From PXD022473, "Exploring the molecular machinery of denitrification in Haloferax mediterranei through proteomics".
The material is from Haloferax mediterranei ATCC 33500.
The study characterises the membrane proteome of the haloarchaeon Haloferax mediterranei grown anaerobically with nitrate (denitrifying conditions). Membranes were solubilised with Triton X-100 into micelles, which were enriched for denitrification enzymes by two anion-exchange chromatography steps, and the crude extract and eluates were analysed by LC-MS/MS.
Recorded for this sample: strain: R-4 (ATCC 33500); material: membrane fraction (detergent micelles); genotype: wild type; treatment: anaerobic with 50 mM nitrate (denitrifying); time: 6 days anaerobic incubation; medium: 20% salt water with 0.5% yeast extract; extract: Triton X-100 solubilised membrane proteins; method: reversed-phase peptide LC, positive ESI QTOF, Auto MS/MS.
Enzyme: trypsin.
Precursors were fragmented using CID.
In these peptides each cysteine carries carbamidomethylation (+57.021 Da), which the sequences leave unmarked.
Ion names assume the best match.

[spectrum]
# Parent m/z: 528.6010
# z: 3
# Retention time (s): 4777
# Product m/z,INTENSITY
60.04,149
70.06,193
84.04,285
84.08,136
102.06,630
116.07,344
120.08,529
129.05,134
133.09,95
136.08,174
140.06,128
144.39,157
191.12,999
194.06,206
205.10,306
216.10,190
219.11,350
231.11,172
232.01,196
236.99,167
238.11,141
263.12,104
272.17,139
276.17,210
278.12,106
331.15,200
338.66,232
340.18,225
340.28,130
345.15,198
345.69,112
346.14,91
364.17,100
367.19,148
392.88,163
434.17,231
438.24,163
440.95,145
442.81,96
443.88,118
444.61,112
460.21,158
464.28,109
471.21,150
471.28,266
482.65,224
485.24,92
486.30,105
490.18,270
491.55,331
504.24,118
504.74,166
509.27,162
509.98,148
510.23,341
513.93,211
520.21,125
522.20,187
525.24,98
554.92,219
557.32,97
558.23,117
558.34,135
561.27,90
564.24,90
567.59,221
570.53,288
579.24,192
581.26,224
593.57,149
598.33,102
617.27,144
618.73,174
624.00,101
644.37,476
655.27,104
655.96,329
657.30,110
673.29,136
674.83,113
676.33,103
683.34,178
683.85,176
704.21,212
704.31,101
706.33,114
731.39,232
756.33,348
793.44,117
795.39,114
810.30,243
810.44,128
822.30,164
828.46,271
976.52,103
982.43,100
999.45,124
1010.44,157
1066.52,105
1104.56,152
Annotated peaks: y2 272.17, y4 486.30, y6 644.37, y7 731.39, y10 1104.56, y13++ 683.34, b2 219.11, b7 756.33, y8-H2O 810.44, a2 191.12, immonium S 60.04, immonium P 70.06, immonium E-H2O 84.04, immonium F 120.08
Likeliest peptide: AFFGGEFPSSATIPR
Conf.: probable, 90%
Not ruled out: nothing close
Molecular formula: C74H106N18O21; Precursor error: +2.0 ppm; Explained intensity: 23%; Bonds covered: 7 of 14; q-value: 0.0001; Residues whose order the peaks leave open: A1-F2, F3-G5, E6-F7, S10-A11, T12-I13, P14-R15